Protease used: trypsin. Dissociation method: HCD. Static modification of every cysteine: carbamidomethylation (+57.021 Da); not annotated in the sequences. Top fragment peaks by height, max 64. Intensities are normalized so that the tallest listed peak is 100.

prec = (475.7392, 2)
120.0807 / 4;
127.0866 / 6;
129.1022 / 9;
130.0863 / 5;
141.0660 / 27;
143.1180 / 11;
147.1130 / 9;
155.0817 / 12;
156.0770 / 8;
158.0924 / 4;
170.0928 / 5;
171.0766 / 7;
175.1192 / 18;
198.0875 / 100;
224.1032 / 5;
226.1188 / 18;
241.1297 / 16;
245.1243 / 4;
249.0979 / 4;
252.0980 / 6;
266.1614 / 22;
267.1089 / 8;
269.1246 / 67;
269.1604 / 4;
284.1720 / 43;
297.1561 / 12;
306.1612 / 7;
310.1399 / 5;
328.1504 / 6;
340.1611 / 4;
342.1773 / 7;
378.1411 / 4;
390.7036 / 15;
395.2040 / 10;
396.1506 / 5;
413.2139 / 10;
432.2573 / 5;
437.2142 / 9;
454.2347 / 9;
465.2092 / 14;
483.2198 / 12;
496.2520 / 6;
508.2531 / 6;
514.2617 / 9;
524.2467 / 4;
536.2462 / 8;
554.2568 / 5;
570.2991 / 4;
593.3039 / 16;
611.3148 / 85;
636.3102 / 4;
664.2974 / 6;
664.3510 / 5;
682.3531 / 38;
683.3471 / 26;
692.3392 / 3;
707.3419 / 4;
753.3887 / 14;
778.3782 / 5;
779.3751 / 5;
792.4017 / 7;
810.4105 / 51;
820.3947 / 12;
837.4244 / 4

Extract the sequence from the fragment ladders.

The precursor's neutral mass is 949.464 Da, given m/z 475.7392 and charge 2+.

y ladder, starting at 19.018 for water plus a proton, read from the C-terminus:
y1 147.1130: +128.0952 = K
y2 284.1720: +137.0590 = H
y3 413.2139: +129.0419 = E
y4 514.2617: +101.0478 = T
y5 611.3148: +97.0531 = P
y6 682.3531: +71.0383 = A
y7 753.3887: +71.0356 = A
y8 810.4105: +57.0218 = G
What is left from the last y ion to MH+: 140.06 = P with the terminal +43.01

b series, N-terminal end first, starting from the mass of a proton (1.007):
b1 141.0660: +140.0587 = P with the terminal +43.01
b2 198.0875: +57.0215 = G
b3 269.1246: +71.0371 = A
b4 340.1611: +71.0365 = A
b5 437.2142: +97.0531 = P

Spectrum assigned to [Carbamyl]-PGAAPTEHK (calc. 949.462 Da).

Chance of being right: 0.99
Matched peaks:
y1 +K	147.1130
y2 +H	284.1720
y3 +E	413.2139
y4 +T	514.2617
y5 +P	611.3148
y5++	306.1612
y6 +A	682.3531
y7 +A	753.3887
y8 +G	810.4105
b1 +[Carbamyl]-P	141.0660
b2 +G	198.0875
b3 +A	269.1246
b4 +A	340.1611
b5 +P	437.2142
y1-H2O	129.1022
y1-NH3	130.0863
y2-H2O	266.1614
y3-H2O	395.2040
y4-H2O	496.2520
y5-H2O	593.3039
y5-H2O++	297.1561
y8-H2O	792.4017
a2	170.0928
a3	241.1297
int(EH-H2O)	249.0979
int(EH)	267.1089
int(PTE-H2O)	310.1399
int(PTE)	328.1504
int(PTEH)	465.2092